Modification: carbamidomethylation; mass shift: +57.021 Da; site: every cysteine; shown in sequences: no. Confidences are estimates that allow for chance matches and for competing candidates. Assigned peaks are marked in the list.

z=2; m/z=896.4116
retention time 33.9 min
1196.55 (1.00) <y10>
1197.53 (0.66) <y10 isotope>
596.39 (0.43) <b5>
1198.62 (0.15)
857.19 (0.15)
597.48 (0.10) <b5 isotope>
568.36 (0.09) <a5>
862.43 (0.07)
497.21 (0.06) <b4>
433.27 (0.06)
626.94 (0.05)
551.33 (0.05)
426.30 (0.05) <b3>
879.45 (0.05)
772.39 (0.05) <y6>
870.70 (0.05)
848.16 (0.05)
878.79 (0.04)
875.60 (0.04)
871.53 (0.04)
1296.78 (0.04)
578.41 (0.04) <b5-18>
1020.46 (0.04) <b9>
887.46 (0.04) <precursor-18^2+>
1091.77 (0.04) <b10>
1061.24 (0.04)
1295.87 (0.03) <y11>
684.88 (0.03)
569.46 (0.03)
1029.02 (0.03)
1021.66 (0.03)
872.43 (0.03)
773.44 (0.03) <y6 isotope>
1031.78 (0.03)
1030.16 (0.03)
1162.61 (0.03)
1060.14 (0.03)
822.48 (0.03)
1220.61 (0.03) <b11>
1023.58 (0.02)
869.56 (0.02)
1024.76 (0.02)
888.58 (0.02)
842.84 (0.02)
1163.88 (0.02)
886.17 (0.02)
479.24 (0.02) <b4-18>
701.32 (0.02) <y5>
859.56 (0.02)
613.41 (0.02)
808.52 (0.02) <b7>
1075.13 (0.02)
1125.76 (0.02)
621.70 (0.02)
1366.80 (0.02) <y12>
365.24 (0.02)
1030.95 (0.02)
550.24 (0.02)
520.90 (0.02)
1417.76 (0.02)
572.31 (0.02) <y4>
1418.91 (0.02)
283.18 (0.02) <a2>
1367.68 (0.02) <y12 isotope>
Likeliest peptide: FYDAVPDIVAEYM(+15.99)DK
Reliability: 99%
Mass error: +0.7 ppm
Intensity explained: 64%
Bond coverage: 7 of 14
Source protein: Pyruvate:ferredoxin oxidoreductase (nifJ, A0AAC9W427)
Protein positions: 235-249
Protein's organism: Eubacterium limosum
Observed mass: 1790.809 Da

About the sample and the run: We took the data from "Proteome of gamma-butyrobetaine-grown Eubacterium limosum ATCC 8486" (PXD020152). Sample species: Eubacterium limosum. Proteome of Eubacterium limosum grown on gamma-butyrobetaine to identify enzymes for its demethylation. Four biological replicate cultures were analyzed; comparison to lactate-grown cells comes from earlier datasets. Conditions of this sample: strain: ATCC 8486; genome: CP019962.1; material: cells; treatment: gamma-butyrobetaine as growth substrate; dose: 50 mM; medium: defined anaerobic low salt medium. Enzymatic digestion was performed using trypsin. The spectra were recorded on Orbitrap Fusion. Expect fragment mass errors of up to 0.5 m/z.